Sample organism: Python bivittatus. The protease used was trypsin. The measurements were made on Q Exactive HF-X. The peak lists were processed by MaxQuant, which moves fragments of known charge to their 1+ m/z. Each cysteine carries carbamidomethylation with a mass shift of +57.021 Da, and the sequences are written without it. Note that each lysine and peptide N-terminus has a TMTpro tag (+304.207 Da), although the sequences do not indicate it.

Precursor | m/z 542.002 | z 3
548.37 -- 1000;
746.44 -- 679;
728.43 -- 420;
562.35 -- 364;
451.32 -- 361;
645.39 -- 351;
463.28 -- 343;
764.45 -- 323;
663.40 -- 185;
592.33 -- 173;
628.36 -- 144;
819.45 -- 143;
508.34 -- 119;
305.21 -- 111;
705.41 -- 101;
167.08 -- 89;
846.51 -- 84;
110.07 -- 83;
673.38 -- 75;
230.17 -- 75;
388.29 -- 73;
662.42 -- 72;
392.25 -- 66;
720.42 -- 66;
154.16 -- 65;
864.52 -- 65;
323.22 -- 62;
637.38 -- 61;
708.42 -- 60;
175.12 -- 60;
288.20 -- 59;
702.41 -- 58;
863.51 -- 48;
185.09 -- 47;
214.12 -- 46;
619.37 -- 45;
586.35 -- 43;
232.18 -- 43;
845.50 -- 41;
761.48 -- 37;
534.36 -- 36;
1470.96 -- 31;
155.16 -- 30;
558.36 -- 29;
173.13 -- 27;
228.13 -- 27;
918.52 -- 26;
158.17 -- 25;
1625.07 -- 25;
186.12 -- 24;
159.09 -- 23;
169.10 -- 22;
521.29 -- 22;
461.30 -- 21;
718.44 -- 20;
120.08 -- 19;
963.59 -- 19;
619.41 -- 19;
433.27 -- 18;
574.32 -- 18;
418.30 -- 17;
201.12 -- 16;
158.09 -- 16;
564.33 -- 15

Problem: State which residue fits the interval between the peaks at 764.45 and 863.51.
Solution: The difference is 99.06, which corresponds to valine (V), residue mass 99.07.

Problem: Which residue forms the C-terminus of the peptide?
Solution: The residue is lysine (K).

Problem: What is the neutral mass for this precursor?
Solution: M = (m/z − 1.00728) × 3 = 1622.984 Da.

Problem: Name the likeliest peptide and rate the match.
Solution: SAVTTVVNPK (prob. 0.99)

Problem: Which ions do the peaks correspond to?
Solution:
int. VT-CO 173.13
int. VN-CO 186.12
int. VT 201.12
int. VN 214.12
whole tag 305.21
b1+ 392.25
y1+ 451.32
b2+ 463.28
a3+ 534.36
y2+ 548.37
b3+ 562.35
b4-H2O+ 645.39
y3+ 662.42
b4+ 663.40
b5-H2O+ 746.44
y4+ 761.48
b5+ 764.45
b6-H2O+ 845.50
b6+ 863.51

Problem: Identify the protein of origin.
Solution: Integrin beta (ITGB1, A0A9F2WBH6), residues 639 to 648.

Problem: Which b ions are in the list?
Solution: b1, b2, b3, b4, b5 and b6.